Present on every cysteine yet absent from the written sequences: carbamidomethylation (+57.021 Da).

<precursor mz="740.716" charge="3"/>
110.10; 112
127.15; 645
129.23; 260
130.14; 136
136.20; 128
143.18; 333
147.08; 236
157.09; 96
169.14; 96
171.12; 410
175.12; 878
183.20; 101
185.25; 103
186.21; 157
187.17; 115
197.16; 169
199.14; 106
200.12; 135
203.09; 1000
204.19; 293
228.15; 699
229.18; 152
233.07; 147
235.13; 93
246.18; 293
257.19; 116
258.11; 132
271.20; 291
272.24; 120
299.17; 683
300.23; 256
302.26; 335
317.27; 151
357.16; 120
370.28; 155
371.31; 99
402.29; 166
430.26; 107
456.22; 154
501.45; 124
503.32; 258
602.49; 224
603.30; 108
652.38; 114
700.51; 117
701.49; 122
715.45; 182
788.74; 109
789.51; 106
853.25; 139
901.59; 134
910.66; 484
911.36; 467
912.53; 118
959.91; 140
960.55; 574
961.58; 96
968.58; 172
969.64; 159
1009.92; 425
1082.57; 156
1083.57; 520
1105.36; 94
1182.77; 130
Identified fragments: 147.08 -> y1, 175.12 -> a2, 203.09 -> b2, 228.15 -> y2-H2O, 246.18 -> y2, 402.29 -> y4, 503.32 -> y5, 602.49 -> y6, 603.30 -> y6 iso1, 715.45 -> y7, 853.25 -> y15^2, 901.59 -> y9, 910.66 -> y16^2, 959.91 -> y17^2, 1009.92 -> y18^2
Proposed sequence: AMVVDQFRDQEGEIVTGVVK 0.99
Modified residues: none | Formula: C96H158N26O32S | Share of listed intensity explained: 36% | Order not shown by the fragments: A1-M2, Q6-E11, G12-E13, G17-V18

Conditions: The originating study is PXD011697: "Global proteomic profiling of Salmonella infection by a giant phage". The sample analysed here came from Salmonella phage SPN3US. Sample conditions: material: cells; medium: M9CA medium with glucose. Proteins were cut into peptides with trypsin. MS instrument: Orbitrap Fusion Lumos. Fragment masses are of low resolution, good to about 0.5 m/z.